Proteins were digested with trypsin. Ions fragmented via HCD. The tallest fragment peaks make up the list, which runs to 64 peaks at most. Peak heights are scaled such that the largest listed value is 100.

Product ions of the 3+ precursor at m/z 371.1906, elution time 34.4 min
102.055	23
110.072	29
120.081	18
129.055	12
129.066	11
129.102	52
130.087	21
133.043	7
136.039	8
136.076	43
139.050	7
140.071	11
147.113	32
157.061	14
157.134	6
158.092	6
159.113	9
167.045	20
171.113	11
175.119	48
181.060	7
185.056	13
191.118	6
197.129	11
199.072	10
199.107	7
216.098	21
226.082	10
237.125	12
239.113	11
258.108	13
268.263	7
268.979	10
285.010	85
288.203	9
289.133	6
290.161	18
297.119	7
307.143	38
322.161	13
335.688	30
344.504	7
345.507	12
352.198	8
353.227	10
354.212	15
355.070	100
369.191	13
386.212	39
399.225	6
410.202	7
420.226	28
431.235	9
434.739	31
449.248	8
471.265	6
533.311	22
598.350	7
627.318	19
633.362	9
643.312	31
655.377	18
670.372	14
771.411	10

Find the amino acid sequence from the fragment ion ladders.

The precursor sits at m/z 371.1906 with charge 3+, so the neutral mass is 1110.550 Da.

Series: y; read from: C-terminus; start: water plus a proton (19.018):
y1 147.113: +128.095 = K
y2 307.143: +160.030 = C(+57.02)
y3 420.226: +113.083 = L/I
y4 533.311: +113.085 = L/I
y5 670.372: +137.061 = H
y6 771.411: +101.039 = T
Whole peptide (MH+) minus the last y ion: 340.15 = a gap that this step does not resolve

Putting the steps together: [340.15]THLLC[+57.0215]K. This is not a full sequence. Any L could be I.

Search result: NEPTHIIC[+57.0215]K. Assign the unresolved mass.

NEP weighs 340.138, for the gap of 340.15.
Calculated mass 1110.549 Da; observed 1110.550 Da.

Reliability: 99%
Explained peaks:
mz,ion
102.055,immonium E
110.072,immonium H
129.102,y(1)-H2O
130.087,y(1)-NH3
133.043,immonium C(cam)
147.113,y(1)
216.098,a(2)
226.082,b(2)-H2O
289.133,y(2)-H2O
290.161,y(7)(3+)
307.143,y(2)
335.688,y(5)(2+)
352.198,internal THI
386.212,y(6)(2+)
420.226,y(3)
434.739,y(7)(2+)
449.248,internal PTHI
533.311,y(4)
670.372,y(5)
771.411,y(6)